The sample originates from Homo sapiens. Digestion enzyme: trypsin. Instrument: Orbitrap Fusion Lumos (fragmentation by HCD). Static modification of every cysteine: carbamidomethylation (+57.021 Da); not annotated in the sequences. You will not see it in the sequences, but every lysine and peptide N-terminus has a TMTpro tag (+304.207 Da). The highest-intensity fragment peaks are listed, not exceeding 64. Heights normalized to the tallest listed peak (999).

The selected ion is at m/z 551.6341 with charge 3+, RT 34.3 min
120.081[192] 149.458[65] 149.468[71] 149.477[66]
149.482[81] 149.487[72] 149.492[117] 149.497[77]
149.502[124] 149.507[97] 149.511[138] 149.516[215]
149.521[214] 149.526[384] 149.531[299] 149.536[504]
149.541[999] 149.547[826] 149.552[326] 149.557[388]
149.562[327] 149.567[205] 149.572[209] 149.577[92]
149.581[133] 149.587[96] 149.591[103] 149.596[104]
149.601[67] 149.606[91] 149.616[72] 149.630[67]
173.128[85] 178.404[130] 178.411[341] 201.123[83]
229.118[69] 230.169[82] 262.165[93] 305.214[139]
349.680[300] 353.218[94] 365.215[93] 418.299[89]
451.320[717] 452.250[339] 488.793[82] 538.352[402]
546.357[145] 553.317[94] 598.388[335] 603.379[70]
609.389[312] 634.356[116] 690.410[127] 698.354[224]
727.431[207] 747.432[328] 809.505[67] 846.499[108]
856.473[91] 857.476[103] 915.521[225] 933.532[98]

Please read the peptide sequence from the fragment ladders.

In neutral form, the 3+ precursor at m/z 551.6341 has a mass of 1651.880 Da.

The y series is read from the C-terminus and starts from water plus a proton (19.018):
y1 451.320: +432.302 = K(+304.21)
y2 598.388: +147.068 = F
y3 727.431: +129.043 = E
y4 856.473: +129.042 = E
From the final y ion to the full peptide (MH+): 796.41 = an open gap

b series, read from the N-terminus, beginning at a proton (1.007):
b1 452.250: +451.243 = M(+15.99) with the terminal +304.21
b3 698.354: +246.104 = a gap, perhaps M(+15.99) + V

b 698.354 plus y 856.473 differs from the neutral mass plus two protons by 99.07 = V

Combined: M(+15.99)<gap 246.104>VEEFK. These steps give only the mass of each gap.

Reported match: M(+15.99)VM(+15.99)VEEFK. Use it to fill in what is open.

Gap 246.104 -> VM(+15.99) (246.104)
Whole peptide: calculated 1651.881 Da, measured 1651.880.

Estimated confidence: 99%
Assigned peaks: imm. F at 120.081, intact tag at 305.214, y1 at 451.320, b1 at 452.250, y2 at 598.388, b3-CH4SO at 634.356, b3 at 698.354, y3 at 727.431, y4 at 856.473